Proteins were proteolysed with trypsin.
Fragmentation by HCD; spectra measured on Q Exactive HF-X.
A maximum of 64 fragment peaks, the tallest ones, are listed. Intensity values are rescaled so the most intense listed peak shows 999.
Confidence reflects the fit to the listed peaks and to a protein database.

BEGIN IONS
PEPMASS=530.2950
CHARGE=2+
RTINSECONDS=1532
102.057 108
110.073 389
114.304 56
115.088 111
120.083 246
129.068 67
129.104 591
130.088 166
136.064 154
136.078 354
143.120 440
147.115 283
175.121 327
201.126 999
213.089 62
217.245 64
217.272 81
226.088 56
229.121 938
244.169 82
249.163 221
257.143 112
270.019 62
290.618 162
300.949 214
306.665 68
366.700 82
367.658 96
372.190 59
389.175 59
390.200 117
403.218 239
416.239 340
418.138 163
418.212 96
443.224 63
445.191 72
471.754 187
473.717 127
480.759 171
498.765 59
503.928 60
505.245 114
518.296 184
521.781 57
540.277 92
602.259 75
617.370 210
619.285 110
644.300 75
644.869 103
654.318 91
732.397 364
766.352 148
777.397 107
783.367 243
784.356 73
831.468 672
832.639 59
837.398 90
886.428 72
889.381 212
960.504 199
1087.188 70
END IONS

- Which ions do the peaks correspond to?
  102.057 imm. E | 129.104 y1-H2O | 130.088 y1-NH3 | 147.115 y1 | 201.126 a2 | 229.121 b2 | 366.700 y6++ | 372.190 y3-H2O | 390.200 y3 | 416.239 y7++ | 443.224 b4 | 471.754 y8-H2O++ | 480.759 y8++ | 518.296 y4 | 521.781 p-NH3++ | 617.370 y5 | 732.397 y6 | 831.468 y7 | 960.504 y8

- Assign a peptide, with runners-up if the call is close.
  VEVDVKNEK
Confidence: high, 99%
Other candidates: none
Looks chimeric with: LYENHPMR, 2+, precursor 530.26. Ions: 175.121 y1 | 403.218 y3 | 540.277 y4 | 654.318 y5 | 783.367 y6